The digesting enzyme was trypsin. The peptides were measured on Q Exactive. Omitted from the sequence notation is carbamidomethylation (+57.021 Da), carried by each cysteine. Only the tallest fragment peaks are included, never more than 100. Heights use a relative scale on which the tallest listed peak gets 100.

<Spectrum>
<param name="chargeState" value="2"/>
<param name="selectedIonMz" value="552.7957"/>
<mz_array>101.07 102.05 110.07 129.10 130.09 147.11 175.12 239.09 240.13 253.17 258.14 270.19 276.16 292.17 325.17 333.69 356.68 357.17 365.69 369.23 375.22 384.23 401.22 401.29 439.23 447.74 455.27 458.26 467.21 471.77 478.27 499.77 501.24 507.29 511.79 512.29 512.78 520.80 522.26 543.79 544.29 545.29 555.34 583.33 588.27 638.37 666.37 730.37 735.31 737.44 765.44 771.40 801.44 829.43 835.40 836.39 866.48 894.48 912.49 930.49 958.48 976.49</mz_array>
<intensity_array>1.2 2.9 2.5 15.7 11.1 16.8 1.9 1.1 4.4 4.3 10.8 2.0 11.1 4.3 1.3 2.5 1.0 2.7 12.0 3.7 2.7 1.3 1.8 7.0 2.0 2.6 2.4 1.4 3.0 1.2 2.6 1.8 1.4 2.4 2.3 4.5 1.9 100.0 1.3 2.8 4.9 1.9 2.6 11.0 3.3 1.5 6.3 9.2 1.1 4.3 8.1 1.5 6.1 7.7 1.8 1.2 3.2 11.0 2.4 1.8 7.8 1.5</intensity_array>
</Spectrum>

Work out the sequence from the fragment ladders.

Taking the precursor at m/z 552.7957 with its charge of 2+, we get a neutral mass of 1103.577 Da.

y series, C-terminal end first, starting from the mass of water plus a proton (19.018):
y1 147.11: +128.09 = K
y2 276.16: +129.05 = E
y3 375.22: +99.06 = V
y4 522.26: +147.04 = M(+15.99)
y(n) 835.40: +313.14 = a stretch that the mass alone does not identify
Going from the last y ion to the whole peptide (MH+): 269.18 = a gap (could be L/I + R, in either order)

Reading from the N-terminal end, the b series starts at a proton (1.007):
b2 270.19: +269.18 = a gap (could be L/I + R, in either order)
b3 384.23: +114.04 = N
b4 455.27: +71.04 = A
b5 583.33: +128.06 = Q
b6 730.37: +147.04 = M(+15.99)
b7 829.43: +99.06 = V
b8 958.48: +129.05 = E
End of the b ladder to MH+ - H2O: 128.09 = K

Sequence with mass gaps: [269.18]NAQM(ox)VEK.

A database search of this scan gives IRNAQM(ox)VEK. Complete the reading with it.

The gap of 269.18 is IR, calculated 269.185.
Total: 1103.576 Da calculated, 1103.577 Da from the precursor.

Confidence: secure, 99%
Ions assigned: 147.11 is y1+ +K, 276.16 is y2+ +E, 375.22 is y3+ +V, 522.26 is y4+ +M(ox), 835.40 is y7+ +NAQ, 270.19 is b2+ +IR, 384.23 is b3+ +N, 455.27 is b4+ +A, 583.33 is b5+ +Q, 292.17 is b5++, 730.37 is b6+ +M(ox), 365.69 is b6++, 829.43 is b7+ +V, 958.48 is b8+ +E, 129.10 is y1-H2O+, 130.09 is y1-NH3+, 258.14 is y2-H2O+, 458.26 is y4-CH4SO+, 771.40 is y7-CH4SO+, 253.17 is b2-NH3+, 666.37 is b6-CH4SO+, 356.68 is b6-H2O++, 357.17 is b6-NH3++, 765.44 is b7-CH4SO+, 894.48 is b8-CH4SO+, 555.34 is a5+, 801.44 is a7+, 520.80 is precursor-CH4SO++, 543.79 is precursor-H2O++, 101.07 is immonium Q, 102.05 is immonium E